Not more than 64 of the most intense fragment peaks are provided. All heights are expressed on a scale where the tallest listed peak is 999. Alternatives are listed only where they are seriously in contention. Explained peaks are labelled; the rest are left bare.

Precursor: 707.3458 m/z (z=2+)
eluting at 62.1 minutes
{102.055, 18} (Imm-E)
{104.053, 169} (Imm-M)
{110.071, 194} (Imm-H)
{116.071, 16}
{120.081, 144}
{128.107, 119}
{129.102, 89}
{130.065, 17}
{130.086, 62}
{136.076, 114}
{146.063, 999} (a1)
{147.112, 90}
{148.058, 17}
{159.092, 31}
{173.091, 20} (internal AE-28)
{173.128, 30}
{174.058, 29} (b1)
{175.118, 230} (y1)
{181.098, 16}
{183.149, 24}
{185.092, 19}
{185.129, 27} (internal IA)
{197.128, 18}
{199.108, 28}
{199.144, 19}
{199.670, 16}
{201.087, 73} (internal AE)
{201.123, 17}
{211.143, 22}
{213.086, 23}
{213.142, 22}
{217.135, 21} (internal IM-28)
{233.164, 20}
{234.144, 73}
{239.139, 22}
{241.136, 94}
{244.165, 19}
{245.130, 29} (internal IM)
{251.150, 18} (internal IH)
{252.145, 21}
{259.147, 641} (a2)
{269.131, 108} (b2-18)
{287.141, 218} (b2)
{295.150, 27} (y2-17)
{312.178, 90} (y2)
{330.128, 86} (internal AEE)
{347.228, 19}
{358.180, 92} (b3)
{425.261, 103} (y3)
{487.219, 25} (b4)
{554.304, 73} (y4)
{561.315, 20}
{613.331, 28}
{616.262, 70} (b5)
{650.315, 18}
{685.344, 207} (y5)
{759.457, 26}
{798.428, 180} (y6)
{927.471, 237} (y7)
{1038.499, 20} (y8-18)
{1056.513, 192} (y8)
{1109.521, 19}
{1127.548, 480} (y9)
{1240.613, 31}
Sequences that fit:
  [Acetyl]-MIAEEIMEIHR (0.80)
Measured neutral mass: 1412.677 Da

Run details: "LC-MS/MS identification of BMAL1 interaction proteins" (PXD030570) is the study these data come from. Taxonomy: Homo sapiens. The proteins were cleaved with trypsin. The fragmentation method was HCD, and the measurements were made on Q Exactive.